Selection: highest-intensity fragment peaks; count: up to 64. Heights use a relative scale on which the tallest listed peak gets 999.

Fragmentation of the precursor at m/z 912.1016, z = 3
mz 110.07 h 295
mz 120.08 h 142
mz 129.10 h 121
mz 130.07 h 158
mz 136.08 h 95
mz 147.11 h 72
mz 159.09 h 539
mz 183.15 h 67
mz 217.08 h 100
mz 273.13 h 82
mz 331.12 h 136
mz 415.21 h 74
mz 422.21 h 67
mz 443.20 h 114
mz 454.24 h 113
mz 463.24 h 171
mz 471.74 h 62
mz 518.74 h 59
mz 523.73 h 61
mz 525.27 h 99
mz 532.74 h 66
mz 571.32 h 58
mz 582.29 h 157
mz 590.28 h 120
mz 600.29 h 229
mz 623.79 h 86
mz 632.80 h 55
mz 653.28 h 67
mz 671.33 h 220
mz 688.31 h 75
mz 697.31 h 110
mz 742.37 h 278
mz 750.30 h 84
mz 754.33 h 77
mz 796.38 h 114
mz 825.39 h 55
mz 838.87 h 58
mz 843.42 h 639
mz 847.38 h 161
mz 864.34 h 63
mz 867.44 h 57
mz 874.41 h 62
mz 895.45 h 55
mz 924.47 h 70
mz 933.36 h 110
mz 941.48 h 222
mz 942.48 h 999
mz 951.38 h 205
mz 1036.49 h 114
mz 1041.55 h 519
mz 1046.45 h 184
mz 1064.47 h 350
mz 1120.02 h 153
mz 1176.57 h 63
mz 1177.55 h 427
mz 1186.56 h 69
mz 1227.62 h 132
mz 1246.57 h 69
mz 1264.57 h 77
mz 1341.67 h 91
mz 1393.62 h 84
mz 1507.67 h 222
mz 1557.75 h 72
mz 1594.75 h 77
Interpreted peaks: {"147.11": "y1+ +K", "463.24": "y4+ +C(+57.02)GV", "600.29": "y5+ +H", "671.33": "y6+ +A", "742.37": "y7+ +A", "843.42": "y8+ +T", "422.21": "y8++", "942.48": "y9+ +V", "471.74": "y9++", "1041.55": "y10+ +V", "1227.62": "y11+ +W", "1341.67": "y12+ +N", "1557.75": "y14+ +SE", "443.20": "b4+", "590.28": "b5+ +F", "750.30": "b6+ +C(+57.02)", "864.34": "b8+ +GG", "951.38": "b9+ +S", "1064.47": "b10+ +L", "532.74": "b10++", "1177.55": "b11+ +I", "1264.57": "b12+ +S", "632.80": "b12++", "1393.62": "b13+ +E", "697.31": "b13++", "1507.67": "b14+ +N", "754.33": "b14++", "847.38": "b15++ +W", "129.10": "y1-H2O+", "924.47": "y9-H2O+", "933.36": "b9-H2O+", "1046.45": "b10-H2O+", "523.73": "b10-H2O++", "1246.57": "b12-H2O+", "623.79": "b12-H2O++", "688.31": "b13-H2O++", "838.87": "b15-NH3++", "415.21": "a4+", "217.08": "SE internal", "331.12": "SEN internal", "110.07": "immonium H", "120.08": "immonium F", "159.09": "immonium W"}
Sequence: TGFHFC(+57.02)GGSLISENWVVTAAHC(+57.02)GVK (99%)
Modifications: carbamidomethylation on C6 and carbamidomethylation on C22
Mass error: +1.4 ppm
Share of listed intensity explained: 80%
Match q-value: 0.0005
Organism: Mus musculus
Measured neutral mass: 2733.283 Da

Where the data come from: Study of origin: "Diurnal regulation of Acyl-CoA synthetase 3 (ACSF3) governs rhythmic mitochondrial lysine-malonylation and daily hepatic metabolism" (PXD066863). Sampled organism(s): Mus musculus. Protease used: trypsin. For these measurements the instrument was Orbitrap Exploris 480 and fragmentation was done by HCD.